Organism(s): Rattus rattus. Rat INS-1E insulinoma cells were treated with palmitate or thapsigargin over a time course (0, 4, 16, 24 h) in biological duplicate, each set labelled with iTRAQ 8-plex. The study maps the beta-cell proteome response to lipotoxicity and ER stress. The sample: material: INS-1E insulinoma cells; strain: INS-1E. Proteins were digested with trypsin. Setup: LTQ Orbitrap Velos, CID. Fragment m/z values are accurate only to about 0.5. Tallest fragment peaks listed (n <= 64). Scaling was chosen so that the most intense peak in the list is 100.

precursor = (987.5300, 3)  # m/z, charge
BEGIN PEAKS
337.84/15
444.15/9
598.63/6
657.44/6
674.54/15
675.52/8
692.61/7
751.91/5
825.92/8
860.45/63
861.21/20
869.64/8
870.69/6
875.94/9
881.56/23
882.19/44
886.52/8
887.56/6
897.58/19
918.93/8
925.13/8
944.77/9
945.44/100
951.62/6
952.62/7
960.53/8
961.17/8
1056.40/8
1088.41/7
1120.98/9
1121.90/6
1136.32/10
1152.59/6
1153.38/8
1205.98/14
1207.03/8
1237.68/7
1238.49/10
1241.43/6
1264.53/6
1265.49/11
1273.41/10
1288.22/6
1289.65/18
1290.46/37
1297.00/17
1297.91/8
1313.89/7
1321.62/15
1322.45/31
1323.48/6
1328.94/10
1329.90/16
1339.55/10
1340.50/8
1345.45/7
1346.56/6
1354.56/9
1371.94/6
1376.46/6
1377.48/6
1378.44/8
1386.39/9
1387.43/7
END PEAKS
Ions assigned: y20(3+) at 881.56; y5(2+) at 337.84; y5 at 674.54; y20(2+) at 1321.62; y19(2+) at 1273.41; y3 or y7(2+) at 444.15; y21(2+) at 1386.39; y5 iso1 at 675.52; y7 at 886.52; y15(2+) at 1088.41; y18(2+) at 1237.68; y16(2+) at 1152.59; y7 iso1 at 887.56
Putative IDs: {"[Acetyl]-M[Oxidation]EPAGLEQILK[iTRAQ8plex]ELLM[Oxidation]PDTERIR": 0.90}
PTMs: acetylation on the N-terminus, oxidation on M1, an iTRAQ 8-plex tag on K11 and oxidation on M15; Molecular formula: C121[13C]7H218N33[15N]O41S2; Precursor error: +0.6 ppm; Explained intensity: 17%; Bond coverage: 8 of 21; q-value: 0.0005; Protein match: Importin 4 (Predicted), isoform CRA_b (Ipo4, A6KH24); Residues: 1-22; Measured neutral mass: 2959.568 Da